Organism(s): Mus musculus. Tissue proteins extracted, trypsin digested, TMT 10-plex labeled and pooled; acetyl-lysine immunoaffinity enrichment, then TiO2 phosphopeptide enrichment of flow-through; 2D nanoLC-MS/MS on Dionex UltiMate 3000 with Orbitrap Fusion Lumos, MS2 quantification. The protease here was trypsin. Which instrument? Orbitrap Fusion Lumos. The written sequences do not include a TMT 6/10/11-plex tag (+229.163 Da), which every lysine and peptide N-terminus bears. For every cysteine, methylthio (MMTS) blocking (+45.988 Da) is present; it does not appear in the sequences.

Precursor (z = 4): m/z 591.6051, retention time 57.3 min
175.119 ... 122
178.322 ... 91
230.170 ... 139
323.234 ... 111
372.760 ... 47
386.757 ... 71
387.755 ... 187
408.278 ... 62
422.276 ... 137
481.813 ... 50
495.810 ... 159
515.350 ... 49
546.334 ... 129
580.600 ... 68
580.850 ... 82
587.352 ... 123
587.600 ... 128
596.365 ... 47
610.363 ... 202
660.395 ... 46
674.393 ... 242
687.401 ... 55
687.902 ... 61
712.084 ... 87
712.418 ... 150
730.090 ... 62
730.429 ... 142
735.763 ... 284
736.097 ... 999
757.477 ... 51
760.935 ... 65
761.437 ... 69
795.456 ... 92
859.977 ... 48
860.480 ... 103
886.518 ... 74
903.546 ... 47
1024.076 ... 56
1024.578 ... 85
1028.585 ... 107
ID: GKQAFTQQIEELKR
How sure: 99%
Close rivals: -
Calculated mass: 2362.3941 Da | Bond coverage: 11 of 13 | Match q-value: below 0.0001 | Neutral mass: 2362.391 Da | Order taken from the database: G1-K2, L12-K13
What each peak is:
175.119 → y(1)
323.234 → y(3)^2+
387.755 → y(4)^2+
903.546 → y(5)
687.401 → y(9)^2+
760.935 → y(10)^2+
860.480 → y(12)^2+
386.757 → b(3)^2+
422.276 → b(4)^2+
495.810 → b(5)^2+
546.334 → b(6)^2+
610.363 → b(7)^2+
674.393 → b(8)^2+
795.456 → b(10)^2+
859.977 → b(11)^2+
730.429 → b(13)^3+
515.350 → y(2)-NH3
757.477 → y(4)-NH3
886.518 → y(5)-NH3
587.352 → precursor-NH3^4+
230.170 → tag ion
587.600 → precursor-NH3^4+ isotope
687.902 → y(9)^2+ isotope
761.437 → y(10)^2+ isotope